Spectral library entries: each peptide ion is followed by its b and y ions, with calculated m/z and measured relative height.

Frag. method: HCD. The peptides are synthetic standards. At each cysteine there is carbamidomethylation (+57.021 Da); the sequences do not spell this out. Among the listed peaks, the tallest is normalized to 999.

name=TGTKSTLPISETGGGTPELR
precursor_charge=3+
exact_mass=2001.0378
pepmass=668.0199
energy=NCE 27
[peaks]
159.0764 55 = b2
175.1190 80 = y1
257.6528 60 = y4++
288.2030 101 = y2
393.7214 349 = b8++
444.2327 119 = y9++
450.2635 53 = b9++
493.7795 61 = b10++
514.2984 353 = y4
552.2700 60 = y11++
558.3008 39 = b11++
576.2988 33 = b6
608.8246 96 = b12++
615.3461 128 = y5
637.3353 27 = b13++
657.3384 127 = y13++
672.3675 249 = y6
689.3828 615 = b7
729.3890 397 = y7
786.4105 999 = y8
793.4070 33 = b17++
887.4581 460 = y9
899.5197 334 = b9
986.5517 98 = b10
1016.5007 34 = y10
1103.5327 170 = y11
1115.5942 118 = b11

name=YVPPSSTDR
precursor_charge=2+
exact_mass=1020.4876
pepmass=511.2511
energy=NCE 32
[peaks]
175.1190 36 = y1
263.1390 41 = b2
331.6588 189 = y6++
380.1852 999 = y7++
391.1936 6 = y3
478.2256 14 = y4
565.2576 47 = y5
662.3104 224 = y6
759.3632 263 = y7

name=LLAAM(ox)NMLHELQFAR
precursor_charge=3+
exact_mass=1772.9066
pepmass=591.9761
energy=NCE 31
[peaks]
175.1190 98 = y1
227.1754 504 = b2
246.1561 43 = y2
298.2125 89 = b3
393.2245 90 = y3
450.7379 63 = y7++
507.2800 39 = y8++
521.2831 120 = y4
572.8002 13 = y9++
629.8217 71 = y10++
634.3671 160 = y5
703.3394 265 = y11++
738.8580 342 = y12++
763.4097 270 = y6
774.3765 999 = y13++
830.9185 133 = y14++
900.4686 448 = y7
1013.5527 192 = y8
1258.6361 29 = y10

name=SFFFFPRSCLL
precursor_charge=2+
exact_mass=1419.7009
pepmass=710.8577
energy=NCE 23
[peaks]
132.1019 32 = y1
235.1077 584 = b2
245.1860 131 = y2
382.1761 652 = b3
529.2446 182 = b4
593.8075 282 = y9++
676.3130 65 = b5
745.4025 999 = y6
892.4709 823 = y7
1039.5393 872 = y8
1186.6078 472 = y9

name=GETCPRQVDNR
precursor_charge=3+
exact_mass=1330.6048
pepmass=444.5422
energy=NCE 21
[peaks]
175.1190 3 = y1
187.0713 159 = b2
252.1323 2 = y4++
288.1190 22 = b3
289.1619 94 = y2
351.1554 1 = b6++
394.2121 9 = y6++
404.1888 16 = y3
415.1847 2 = b7++
442.7385 317 = y7++
448.1497 6 = b4
464.7189 3 = b8++
503.2572 11 = y4
522.2324 2 = b9++
522.7538 178 = y8++
573.2776 999 = y9++
631.3158 7 = y5
637.7990 2 = y10++

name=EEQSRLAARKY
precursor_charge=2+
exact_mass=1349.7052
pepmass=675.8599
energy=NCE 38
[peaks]
310.1761 177 = y2
521.2755 262 = b9++
546.8173 322 = y9++
585.3229 999 = b10++
608.3515 264 = y5
611.3386 315 = y10++
721.4355 288 = y6